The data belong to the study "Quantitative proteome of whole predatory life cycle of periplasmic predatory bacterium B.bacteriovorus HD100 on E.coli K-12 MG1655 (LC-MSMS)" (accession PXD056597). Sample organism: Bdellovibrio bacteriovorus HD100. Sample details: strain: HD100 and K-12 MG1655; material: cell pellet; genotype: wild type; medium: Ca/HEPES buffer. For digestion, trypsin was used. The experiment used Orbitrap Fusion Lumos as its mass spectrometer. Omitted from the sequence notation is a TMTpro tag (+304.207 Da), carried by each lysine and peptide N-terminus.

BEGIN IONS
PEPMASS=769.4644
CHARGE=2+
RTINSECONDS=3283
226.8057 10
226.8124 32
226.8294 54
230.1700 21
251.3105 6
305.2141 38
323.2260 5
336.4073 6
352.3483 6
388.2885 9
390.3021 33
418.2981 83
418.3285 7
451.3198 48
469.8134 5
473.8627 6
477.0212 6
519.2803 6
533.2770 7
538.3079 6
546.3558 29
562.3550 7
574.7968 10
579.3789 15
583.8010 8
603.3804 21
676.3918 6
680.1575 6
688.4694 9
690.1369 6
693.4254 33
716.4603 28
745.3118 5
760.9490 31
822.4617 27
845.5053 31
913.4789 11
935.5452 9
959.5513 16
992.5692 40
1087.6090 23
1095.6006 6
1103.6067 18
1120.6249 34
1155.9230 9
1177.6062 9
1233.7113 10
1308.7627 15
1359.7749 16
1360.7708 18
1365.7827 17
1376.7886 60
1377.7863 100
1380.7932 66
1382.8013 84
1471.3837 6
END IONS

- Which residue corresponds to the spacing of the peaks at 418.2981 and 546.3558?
  Here the gap is 128.0577, a match for glutamine (Q) with its residue mass of 128.0586.

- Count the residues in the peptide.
  It contains 8 residues.

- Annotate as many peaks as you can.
  y1 +K at 451.3198, y2 +Q at 579.3789, y3 +N at 693.4254, y4 +E at 822.4617, y5 +L at 935.5452, y6 +G at 992.5692, y7 +Q at 1120.6249, b1 +I at 418.2981, b2 +Q at 546.3558, b3 +G at 603.3804, b4 +L at 716.4603, b5 +E at 845.5053, b6 +N at 959.5513, b7 +Q at 1087.6090, y2-NH3 at 562.3550, y3-NH3 at 676.3918, y7-NH3 at 1103.6067, a1 at 390.3021, a4 at 688.4694, precursor-NH3++ at 760.9490, tag ion at 305.2141

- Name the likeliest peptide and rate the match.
  1) IQGLENQK: 99%

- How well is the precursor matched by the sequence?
  The calculated m/z equals 769.4633; accordingly, the error equals +1.4 ppm.

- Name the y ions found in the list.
  y1, y2, y3, y4, y5, y6 and y7.

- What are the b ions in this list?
  b1, b2, b3, b4, b5, b6 and b7.

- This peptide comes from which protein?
  Formyl transferase N-terminal domain-containing protein (Bd3150, Q6MIK5), residues 214 to 221.